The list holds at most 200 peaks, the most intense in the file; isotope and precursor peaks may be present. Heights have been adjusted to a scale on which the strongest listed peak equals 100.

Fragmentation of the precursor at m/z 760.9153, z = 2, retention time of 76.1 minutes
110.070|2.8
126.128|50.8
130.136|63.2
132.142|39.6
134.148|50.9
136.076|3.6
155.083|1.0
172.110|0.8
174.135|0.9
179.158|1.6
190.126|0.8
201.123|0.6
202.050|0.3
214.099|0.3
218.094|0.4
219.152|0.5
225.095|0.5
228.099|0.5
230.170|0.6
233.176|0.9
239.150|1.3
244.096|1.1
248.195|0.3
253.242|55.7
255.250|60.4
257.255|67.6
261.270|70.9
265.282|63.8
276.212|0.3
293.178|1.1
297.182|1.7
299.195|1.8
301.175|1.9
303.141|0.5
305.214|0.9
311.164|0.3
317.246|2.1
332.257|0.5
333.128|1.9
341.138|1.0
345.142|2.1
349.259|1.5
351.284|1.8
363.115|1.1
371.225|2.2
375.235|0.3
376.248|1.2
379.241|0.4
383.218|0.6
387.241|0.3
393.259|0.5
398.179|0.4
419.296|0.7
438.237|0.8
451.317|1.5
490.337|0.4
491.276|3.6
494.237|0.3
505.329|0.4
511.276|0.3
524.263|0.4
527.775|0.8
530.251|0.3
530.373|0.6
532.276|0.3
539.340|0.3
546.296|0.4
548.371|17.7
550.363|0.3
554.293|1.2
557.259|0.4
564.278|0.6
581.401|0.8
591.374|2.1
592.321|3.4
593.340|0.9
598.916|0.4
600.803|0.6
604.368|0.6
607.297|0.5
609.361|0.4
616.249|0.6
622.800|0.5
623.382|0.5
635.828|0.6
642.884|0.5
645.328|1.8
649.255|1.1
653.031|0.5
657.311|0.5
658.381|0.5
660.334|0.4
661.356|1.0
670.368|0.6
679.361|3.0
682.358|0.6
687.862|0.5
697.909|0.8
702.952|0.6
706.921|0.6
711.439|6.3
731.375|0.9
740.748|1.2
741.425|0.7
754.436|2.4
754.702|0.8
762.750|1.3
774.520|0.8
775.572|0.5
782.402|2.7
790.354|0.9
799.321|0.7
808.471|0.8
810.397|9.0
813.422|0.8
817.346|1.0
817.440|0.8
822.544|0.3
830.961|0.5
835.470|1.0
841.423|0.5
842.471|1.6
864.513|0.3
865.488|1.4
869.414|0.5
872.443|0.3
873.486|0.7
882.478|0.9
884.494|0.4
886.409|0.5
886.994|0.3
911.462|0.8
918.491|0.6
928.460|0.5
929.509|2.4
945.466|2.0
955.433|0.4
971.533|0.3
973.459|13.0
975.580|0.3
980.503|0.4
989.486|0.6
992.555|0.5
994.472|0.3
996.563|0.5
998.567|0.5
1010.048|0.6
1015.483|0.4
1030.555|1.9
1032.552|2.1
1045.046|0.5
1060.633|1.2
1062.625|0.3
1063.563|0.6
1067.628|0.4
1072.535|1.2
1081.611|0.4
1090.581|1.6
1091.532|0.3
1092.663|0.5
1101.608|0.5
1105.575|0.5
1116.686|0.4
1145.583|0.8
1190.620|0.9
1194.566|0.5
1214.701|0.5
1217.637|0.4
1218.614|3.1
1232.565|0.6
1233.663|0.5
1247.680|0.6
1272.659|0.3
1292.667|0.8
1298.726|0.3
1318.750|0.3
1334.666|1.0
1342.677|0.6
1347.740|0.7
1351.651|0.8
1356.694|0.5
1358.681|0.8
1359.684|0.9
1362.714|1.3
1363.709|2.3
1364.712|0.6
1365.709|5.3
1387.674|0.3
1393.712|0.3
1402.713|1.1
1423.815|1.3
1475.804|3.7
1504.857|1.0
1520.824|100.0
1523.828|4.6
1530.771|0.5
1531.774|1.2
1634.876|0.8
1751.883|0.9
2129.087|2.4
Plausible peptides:
1. [TMTpro]-ADTSMYPK[TMTpro] (very likely, 90%)
Mods: a TMTpro tag on the N-terminus and a TMTpro tag on K8; Elemental formula: C55[13C]14H111N11[15N]4O20S; Calculated monoisotopic mass: 1519.8202 Da; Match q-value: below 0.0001; Neutral mass: 1519.816 Da; Stretches of unproven order: none
Identified fragments: 1520.82 prec, 130.14 tag reporter, 134.15 tag reporter, 126.13 tag reporter, 132.14 tag reporter, 548.37 y2, 973.46 b6, 810.40 b5, 711.44 y3, 136.08 immonium Y, 491.28 b2, 592.32 b3, 679.36 b4, 782.40 a5, 929.51 y5, 945.47 a6, 1030.56 y6, 842.47 y4, 451.32 y1, 376.25 b1, 661.36 b4-H2O, 305.21 whole tag, 1145.58 y7, 564.28 y7-H2O^2+, 955.43 b6-H2O

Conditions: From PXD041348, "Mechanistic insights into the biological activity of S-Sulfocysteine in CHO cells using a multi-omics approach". The sample derives from Cricetulus griseus. Sample conditions: run type: fraction series; strain: CHO-K1 GS; material: cells; extract: tryptic peptides, high pH reversed-phase fraction; fraction: fraction 3. The protein sample was treated with trypsin for digestion. MS used: timsTOF Pro.